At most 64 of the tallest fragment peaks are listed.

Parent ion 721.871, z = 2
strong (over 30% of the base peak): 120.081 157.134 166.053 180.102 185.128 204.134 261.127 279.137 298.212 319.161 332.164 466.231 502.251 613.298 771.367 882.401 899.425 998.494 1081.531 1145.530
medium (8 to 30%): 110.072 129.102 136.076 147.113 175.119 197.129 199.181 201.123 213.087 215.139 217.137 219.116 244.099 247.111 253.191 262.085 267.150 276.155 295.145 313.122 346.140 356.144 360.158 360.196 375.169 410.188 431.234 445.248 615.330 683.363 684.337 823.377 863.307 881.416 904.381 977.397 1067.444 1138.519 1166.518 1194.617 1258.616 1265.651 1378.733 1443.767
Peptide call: IAIM(+15.99)VQSAFFDGK
Match confidence: 0.99
Runners-up: none
PTMs: oxidation on M4
Theoretical neutral mass: 1441.7275 Da
Share of listed intensity explained: 67%
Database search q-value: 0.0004
Observed mass: 1441.727 Da
Labelled peaks: y1+ (147.113), y2+ (204.134), y3+ (319.161), y4+ (466.231), y5+ (613.298), y6+ (684.337), y7+ (771.367), y8+ (899.425), y9+ (998.494), y10+ (1145.530), y11+ (1258.616), b2+ (185.128), b3+ (298.212), b4+ (445.248), y1-H2O+ (129.102), y8-H2O+ (881.416), y8-NH3+ (882.401), y10-CH4SO+ (1081.531), y11-CH4SO+ (1194.617), y12-CH4SO+ (1265.651), a2+ (157.134), internal M(+15.99)V-CO (219.116), internal M(+15.99)V (247.111), internal IM(+15.99) (261.127), internal FF-CO (267.150), internal FF (295.145), internal AIM(+15.99) (332.164), internal IM(+15.99)V (360.196), internal M(+15.99)VQ (375.169), internal AIM(+15.99)V (431.234), F immonium (120.081)

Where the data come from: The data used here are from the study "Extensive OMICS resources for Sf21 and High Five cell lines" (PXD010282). Species listed for the study: Spodoptera frugiperda and Trichoplusia ni. The sample was digested using trypsin. Fragment peaks have been charge-reduced to 1+ wherever their charge could be determined.